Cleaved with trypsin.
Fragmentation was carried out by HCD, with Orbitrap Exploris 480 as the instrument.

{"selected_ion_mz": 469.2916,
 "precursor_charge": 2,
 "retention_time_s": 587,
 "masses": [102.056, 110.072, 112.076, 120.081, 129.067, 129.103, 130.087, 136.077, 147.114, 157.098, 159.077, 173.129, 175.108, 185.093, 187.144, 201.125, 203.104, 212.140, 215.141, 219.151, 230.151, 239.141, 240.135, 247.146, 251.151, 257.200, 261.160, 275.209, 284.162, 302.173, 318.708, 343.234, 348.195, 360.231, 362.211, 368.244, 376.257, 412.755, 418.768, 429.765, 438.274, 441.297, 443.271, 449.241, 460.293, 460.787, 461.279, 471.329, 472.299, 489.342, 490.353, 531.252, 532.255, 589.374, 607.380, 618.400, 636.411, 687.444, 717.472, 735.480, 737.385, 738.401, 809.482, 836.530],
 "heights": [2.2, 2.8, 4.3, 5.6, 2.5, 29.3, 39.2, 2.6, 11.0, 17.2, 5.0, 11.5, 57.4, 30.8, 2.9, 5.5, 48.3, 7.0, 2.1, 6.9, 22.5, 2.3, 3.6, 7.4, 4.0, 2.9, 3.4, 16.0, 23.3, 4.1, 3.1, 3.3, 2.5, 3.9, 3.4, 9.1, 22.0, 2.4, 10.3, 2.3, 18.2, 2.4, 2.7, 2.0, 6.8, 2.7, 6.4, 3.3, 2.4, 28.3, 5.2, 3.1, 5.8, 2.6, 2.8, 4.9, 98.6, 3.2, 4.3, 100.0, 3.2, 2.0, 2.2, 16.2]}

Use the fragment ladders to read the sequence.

Precursor record: m/z 469.2916 | charge 2+ | neutral mass 936.569 Da.

Stepping through the y ions from the C-terminus, beginning from water plus a proton (19.018):
y1 147.114: +128.096 = K
y2 275.209: +128.095 = K
y3 376.257: +101.048 = T
y4 489.342: +113.085 = L/I
y5 636.411: +147.069 = F
y6 735.480: +99.069 = V
y7 836.530: +101.050 = T
Subtract the last y ion from the whole peptide (MH+): 101.05 = T

Reading the b ions from the N-terminus, with a proton (1.007) as the start:
b2 203.104: +202.097 = possibly A + M, or C + V, or T + T (order not shown)
b3 302.173: +99.069 = V
b4 449.241: +147.068 = F

The matching peptide is TTVFLTKK; 936.564 Da is its calculated mass. The masses do not tell L from I, so that choice is not read from the ladders.

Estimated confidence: 0.99
Explained peaks: y1 = 147.11, y2 = 275.21, y3 = 376.26, y4 = 489.34, y5 = 636.41, y5++ = 318.71, y6 = 735.48, y6++ = 368.24, y7 = 836.53, y7++ = 418.77, b2 = 203.10, b3 = 302.17, b4 = 449.24, y1-H2O = 129.10, y1-NH3 = 130.09, y2-H2O = 257.20, y4-H2O = 471.33, y5-H2O = 618.40, y6-H2O = 717.47, b2-H2O = 185.09, b3-H2O = 284.16, a2 = 175.11, internal TV-CO = 173.13, internal LT-CO = 187.14, internal TV = 201.13, internal TK-H2O = 212.14, internal LT = 215.14, internal VF-CO = 219.15, internal TK = 230.15, internal VF = 247.15, internal FL = 261.16, internal LTK = 343.23, internal TVF = 348.20, internal VFL = 360.23, internal FLT = 362.21, internal TVFL = 461.28, Imm-F = 120.08